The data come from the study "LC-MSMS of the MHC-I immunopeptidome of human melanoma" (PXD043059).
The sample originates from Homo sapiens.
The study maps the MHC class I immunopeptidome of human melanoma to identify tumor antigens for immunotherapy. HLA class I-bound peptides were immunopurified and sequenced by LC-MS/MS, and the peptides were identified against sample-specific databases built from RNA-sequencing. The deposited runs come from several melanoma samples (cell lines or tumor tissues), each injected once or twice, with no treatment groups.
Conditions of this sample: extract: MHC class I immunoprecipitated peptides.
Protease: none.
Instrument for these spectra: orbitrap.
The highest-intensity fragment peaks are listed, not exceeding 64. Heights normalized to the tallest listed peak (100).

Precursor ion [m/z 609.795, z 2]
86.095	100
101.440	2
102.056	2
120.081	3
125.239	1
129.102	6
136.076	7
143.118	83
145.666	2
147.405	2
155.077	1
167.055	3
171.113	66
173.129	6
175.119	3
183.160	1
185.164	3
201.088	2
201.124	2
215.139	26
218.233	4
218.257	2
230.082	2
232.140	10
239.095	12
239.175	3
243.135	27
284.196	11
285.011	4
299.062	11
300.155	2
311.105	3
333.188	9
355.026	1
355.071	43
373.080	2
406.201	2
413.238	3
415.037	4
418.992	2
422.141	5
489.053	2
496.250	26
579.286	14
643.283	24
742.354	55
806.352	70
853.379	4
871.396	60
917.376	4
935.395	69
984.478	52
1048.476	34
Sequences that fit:
1) AVIEYM[+15.9949]YTGR | 99%
Modified residues: oxidation on M6 | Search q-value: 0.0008 | Protein match: Kelch-like protein 11 (KLHL11, Q9NVR0) | Protein positions: 156-165 | Protein's organism: Homo sapiens | Observed mass: 1217.575 Da | Residues the ladder does not order: A1-V2
Labelled peaks:
  86.095 Imm-L/I
  143.118 a2
  806.352 y6
  935.395 y7
  171.113 b2
  871.396 y7-CH4SO
  742.354 y6-CH4SO
  984.478 y8-CH4SO
  1048.476 y8
  243.135 internal-IE
  496.250 y4
  215.139 internal-IE-CO
  643.283 y5
  579.286 y5-CH4SO
  284.196 b3
  232.140 y2
  333.188 y3
  136.076 Imm-Y
  917.376 y7-H2O
  311.105 internal-YM[+15.9949]
  413.238 b4
  175.119 y1
  102.056 Imm-E